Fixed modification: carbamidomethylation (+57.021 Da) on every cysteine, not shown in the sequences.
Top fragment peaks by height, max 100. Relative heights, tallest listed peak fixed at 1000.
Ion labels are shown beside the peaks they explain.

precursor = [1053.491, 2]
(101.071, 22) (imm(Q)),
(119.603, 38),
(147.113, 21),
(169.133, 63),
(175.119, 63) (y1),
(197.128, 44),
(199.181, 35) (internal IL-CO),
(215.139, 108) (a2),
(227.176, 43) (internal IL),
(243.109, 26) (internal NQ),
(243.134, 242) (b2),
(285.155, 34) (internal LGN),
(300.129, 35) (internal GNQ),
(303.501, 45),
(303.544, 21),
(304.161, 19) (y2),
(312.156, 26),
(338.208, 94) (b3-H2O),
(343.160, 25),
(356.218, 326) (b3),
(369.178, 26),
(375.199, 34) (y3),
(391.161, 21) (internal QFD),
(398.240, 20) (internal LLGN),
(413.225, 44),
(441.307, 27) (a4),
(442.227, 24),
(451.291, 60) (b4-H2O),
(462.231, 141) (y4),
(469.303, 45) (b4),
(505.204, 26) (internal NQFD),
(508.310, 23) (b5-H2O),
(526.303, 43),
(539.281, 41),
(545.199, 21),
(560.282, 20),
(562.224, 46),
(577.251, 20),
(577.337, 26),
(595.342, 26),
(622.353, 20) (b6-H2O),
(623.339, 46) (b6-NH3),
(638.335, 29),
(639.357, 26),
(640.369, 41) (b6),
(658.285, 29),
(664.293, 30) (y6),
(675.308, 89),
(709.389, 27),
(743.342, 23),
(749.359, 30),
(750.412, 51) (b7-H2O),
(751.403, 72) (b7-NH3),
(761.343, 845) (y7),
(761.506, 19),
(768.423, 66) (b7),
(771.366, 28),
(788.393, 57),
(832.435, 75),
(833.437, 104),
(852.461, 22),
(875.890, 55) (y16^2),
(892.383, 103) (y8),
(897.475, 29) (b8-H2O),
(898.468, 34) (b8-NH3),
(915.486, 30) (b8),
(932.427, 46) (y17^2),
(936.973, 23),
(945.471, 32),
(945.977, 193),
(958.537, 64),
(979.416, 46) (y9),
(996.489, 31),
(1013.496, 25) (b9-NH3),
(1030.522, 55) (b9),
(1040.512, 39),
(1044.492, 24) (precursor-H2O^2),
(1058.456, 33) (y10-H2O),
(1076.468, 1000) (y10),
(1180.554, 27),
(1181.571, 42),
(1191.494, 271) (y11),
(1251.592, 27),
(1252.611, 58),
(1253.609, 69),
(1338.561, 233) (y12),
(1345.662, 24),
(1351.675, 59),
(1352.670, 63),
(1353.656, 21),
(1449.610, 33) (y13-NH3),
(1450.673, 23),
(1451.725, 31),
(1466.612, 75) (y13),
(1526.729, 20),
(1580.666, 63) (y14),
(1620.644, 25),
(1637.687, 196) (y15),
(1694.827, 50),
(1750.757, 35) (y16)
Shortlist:
1) EILLGNQFDPSMPSDSAER (prob. 0.99)
Mods: none | Intensity explained: 70% | Source protein: Gfo/Idh/MocA family oxidoreductase (KB449_19410, A0ABT6TJY5) | Location: 293-311 | Precursor neutral mass: 2104.967 Da | Order not fixed by the main ion series: E1-I2, S14-D15

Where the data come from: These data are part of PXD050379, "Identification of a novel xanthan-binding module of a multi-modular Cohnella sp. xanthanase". The sample is from Cohnella sp. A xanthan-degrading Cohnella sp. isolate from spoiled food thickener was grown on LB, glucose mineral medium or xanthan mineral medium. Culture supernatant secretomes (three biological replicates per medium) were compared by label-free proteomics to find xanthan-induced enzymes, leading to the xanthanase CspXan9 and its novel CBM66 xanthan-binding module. Experimental condition: strain: 56 VKM B-36720; genome: JAZDQE000000000; material: culture supernatant (secretome); extract: in-gel tryptic digest. For digestion, trypsin was used. The measurements used Q Exactive HF as the mass spectrometer and HCD for fragmentation.